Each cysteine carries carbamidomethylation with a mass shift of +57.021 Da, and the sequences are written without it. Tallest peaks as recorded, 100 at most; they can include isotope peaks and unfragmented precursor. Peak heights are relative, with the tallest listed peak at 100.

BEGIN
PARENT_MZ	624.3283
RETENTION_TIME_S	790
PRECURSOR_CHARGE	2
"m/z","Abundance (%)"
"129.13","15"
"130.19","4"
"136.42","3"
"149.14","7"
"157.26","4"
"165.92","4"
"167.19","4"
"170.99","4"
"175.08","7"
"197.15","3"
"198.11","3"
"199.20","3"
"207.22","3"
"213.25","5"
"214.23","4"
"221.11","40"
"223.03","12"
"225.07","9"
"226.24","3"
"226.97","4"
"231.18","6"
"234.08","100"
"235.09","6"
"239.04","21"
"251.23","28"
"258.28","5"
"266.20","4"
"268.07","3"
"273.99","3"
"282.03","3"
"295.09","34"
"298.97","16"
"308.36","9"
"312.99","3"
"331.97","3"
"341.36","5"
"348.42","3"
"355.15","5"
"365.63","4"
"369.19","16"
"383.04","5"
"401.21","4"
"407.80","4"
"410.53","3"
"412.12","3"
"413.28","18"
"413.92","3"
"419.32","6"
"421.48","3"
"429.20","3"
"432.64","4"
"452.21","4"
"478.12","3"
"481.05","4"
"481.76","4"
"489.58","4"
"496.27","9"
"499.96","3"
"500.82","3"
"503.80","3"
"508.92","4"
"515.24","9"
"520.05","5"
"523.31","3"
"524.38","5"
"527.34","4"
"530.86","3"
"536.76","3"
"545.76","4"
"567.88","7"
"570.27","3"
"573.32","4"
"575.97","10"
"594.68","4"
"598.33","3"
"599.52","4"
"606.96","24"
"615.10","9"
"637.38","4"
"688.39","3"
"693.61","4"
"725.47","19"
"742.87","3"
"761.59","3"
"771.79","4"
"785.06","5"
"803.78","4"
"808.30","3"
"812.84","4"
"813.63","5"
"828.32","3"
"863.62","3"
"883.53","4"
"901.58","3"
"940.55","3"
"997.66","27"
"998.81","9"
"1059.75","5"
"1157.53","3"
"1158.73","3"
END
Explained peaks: 175.08 y1 +R, 515.24 y4 +PQD, 725.47 y6 +PL, 883.53 y8 +SA, 997.66 y10 +GG, 251.23 b2 +LH, 308.36 b3 +G, 452.21 b5 +GS, 523.31 b6 +A, 401.21 y3-NH3, 223.03 a2, 615.10 precursor-H2O^2, 998.81 y10 13C
Call: LHGGSAPLPQDR (confidence 99%)
Molecular formula: C53H86N18O17
Theoretical neutral mass: 1246.6418 Da
Explained intensity: 19%
Bond coverage: 7 of 11
Source protein: Sortilin-related receptor (SORL1, Q92673)
Protein positions: 35-46
Neutral mass: 1246.642 Da
Stretches of unproven order: L1-H2, P7-L8, P9-D11

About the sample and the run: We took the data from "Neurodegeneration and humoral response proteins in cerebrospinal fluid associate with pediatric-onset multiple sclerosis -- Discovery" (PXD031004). Derived from Homo sapiens. Conditions of this sample: material: cerebrospinal fluid; time: first demyelinating attack. Digested with trypsin. Acquired on Orbitrap Fusion. Low-resolution MS/MS; allow 0.5 m/z on fragment masses.